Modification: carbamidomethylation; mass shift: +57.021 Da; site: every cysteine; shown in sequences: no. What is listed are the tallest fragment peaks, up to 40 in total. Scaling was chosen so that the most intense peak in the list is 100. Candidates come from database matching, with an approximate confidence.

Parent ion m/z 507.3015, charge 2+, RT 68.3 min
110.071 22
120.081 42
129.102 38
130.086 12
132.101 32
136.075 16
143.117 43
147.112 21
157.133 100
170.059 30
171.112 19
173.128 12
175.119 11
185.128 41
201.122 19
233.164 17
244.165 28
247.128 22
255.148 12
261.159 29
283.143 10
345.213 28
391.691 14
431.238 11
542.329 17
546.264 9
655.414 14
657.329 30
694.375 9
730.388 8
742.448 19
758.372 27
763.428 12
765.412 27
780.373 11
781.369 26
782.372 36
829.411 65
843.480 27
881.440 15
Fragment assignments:
143.12 → a(2)+
129.10 → y(1)-H2O+
244.17 → y(2)+
147.11 → y(1)+
171.11 → b(2)+
742.45 → y(7)+
542.33 → y(5)+
655.41 → y(6)+
130.09 → y(1)-NH3+
Top hit: GLTSIANLPK
Certainty: 0.99
Modified residues: none; Elemental formula: C45H80N12O14; Theoretical neutral mass: 1012.5917 Da; Error: -3.2 ppm; Bond coverage: 6 of 9; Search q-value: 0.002; Observed mass: 1012.588 Da; Peptide ends: one end was not made by the enzyme; Order taken from the database: G1-L2, A6-L8

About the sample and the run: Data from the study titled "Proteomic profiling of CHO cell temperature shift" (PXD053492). The sample under study is from Cricetulus griseus. Sample details: strain: CHO-K1 (monoclonal antibody producing); material: cells; medium: SFM-II; treatment: 37 °C (no shift). Proteins were proteolysed with trypsin. Spectra from Orbitrap Eclipse, fragmentation method HCD.